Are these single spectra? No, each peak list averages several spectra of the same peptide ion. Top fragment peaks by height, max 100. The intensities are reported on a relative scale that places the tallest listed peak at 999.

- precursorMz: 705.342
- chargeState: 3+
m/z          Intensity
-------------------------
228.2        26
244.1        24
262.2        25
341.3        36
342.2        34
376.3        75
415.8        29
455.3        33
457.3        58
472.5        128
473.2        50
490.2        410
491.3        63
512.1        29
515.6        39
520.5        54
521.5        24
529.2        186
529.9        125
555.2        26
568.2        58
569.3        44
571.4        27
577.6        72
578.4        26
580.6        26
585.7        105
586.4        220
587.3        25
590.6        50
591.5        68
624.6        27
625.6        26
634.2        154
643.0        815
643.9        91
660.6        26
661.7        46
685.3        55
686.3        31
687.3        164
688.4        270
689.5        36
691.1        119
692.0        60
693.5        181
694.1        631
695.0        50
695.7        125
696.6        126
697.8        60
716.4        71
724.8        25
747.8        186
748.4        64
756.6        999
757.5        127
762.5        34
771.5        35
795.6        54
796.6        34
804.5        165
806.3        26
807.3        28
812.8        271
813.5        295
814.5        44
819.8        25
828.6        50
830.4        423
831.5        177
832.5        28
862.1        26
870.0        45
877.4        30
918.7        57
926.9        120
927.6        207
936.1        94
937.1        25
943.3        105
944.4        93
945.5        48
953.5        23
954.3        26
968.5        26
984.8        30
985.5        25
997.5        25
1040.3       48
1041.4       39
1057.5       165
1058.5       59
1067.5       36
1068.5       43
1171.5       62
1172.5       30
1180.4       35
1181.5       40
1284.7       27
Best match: NETNNEQNLNINLINNDK (99%)
From protein: Plasmepsin IX (PMIX, Q8ILG2)
Protein positions: 198-215
Protein's organism: Plasmodium falciparum
Peak identities: y2 (262.2) | y3 (376.3) | y4 (490.2) | y4 isotope (491.3) | b9^2 or y9^2 (529.2) | b5-H2O (555.2) | y10^2 (585.7) | y11^2 or b11^2 (643.0) | b12-H2O^2 (691.1) | y6 (716.4) | b13^2 (756.6) | y13^2 (771.5) | b14^2 (812.8) | y14^2 (828.6) | y7 or b7 (830.4) | b16^2 or y16-H2O^2 (926.9) | y16^2 (936.1) | y8 (943.3) | y9 or b9 (1057.5) | b10 (1171.5) | b10 isotope (1172.5)

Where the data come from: Sample organism: Plasmodium falciparum. The technique used to fragment the peptides was CID. Low-resolution MS/MS; allow 0.5 m/z on fragment masses.